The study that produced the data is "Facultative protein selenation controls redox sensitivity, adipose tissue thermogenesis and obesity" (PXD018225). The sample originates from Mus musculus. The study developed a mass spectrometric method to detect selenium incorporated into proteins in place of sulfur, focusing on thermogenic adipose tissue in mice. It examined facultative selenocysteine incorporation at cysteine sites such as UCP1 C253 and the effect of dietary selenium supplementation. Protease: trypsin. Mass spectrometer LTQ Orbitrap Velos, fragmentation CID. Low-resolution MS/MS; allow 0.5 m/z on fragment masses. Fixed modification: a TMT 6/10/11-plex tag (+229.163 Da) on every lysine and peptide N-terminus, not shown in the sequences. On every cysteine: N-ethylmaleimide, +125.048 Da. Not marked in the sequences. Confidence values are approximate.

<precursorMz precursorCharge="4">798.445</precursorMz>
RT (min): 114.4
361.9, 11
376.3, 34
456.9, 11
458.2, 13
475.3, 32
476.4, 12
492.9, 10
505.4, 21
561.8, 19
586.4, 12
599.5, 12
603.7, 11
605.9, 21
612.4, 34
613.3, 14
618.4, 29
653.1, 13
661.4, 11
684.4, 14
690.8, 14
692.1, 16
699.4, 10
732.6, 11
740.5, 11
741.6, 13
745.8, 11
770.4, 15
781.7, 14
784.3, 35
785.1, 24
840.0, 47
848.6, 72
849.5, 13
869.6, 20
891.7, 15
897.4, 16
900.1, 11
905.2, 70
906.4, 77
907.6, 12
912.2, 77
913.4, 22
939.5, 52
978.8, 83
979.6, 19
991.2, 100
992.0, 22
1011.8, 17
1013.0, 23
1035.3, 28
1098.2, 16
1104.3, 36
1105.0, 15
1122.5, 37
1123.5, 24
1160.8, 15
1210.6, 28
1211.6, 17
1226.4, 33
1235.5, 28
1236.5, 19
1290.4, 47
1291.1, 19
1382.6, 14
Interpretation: CPECPLLFLQKPELMQHVK
Certainty: 99%
Mods: only the fixed ones
Formula: C138[13C]12H239N30[15N]3O36S3
Theoretical neutral mass: 3189.7361 Da
Ion assignments:
y1 376.3
y2 475.3
y3 612.4
y4 740.5
y6++ 492.9
y8 1210.6
y8++ 605.9
y9++ 784.3
y10++ 848.6
y11++ 905.2
y12++ 978.8
y13++ 1035.3
b1 458.2
b3 684.4
b4 912.2
b6 1122.5
b7 1235.5
b8 1382.6
b11++ 991.2
b13++ 1104.3
b14++ 1160.8
b15++ 1226.4
b16++ 1290.4
b17+++ 906.4
b18+++ 939.5
y2 13C 476.4
y3 13C 613.3
b4 13C 913.4
b6 13C 1123.5
y8 13C 1211.6
b7 13C 1236.5